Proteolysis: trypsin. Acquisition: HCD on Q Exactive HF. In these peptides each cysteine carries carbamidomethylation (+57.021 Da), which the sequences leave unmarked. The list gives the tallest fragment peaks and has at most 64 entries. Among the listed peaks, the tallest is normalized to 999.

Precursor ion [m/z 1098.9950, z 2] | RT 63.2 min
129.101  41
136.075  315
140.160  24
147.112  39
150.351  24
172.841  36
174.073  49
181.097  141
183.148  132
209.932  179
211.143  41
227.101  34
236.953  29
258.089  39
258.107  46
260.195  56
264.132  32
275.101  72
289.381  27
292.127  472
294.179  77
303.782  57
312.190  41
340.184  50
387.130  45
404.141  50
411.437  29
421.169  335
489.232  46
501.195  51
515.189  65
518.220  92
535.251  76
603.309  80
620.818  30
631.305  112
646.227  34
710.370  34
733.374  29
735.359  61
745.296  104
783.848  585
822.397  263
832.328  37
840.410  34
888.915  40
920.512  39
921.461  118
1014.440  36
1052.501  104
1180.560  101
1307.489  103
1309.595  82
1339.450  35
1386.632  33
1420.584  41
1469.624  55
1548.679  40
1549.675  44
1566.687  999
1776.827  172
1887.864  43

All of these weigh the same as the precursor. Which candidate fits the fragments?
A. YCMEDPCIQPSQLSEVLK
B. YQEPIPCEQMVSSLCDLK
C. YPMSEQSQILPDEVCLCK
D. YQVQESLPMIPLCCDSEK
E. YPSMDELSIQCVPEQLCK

Answer: B
Matched b and y ions: 2 for A, 18 for B, 1 for C, 3 for D and 1 for E.

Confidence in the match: 0.99
Matched peaks: y1-H2O 129.101, imm. Y 136.075, y1 147.112, int. PI-CO 183.148, int. PI 211.143, int. EP 227.101, int. PC 258.089, int. QE 258.107, y2 260.195, a2 264.132, b2-NH3 275.101, b2 292.127, int. EPI 340.184, int. PCE 387.130, b3-NH3 404.141, b3 421.169, b4-NH3 501.195, int. PCEQ 515.189, b4 518.220, y4 535.251, a5 603.309, b5 631.305, int. PCEQM 646.227, y6 735.359, int. PCEQMV 745.296, y13^2+ 783.848, y7 822.397, y15^2+ 888.915, y8 921.461, y9 1052.501, y10 1180.560, y11 1309.595, y12 1469.624, y13-H2O 1548.679, y13-H2O isotope 1549.675, y13 1566.687, y15 1776.827, y16-H2O 1887.864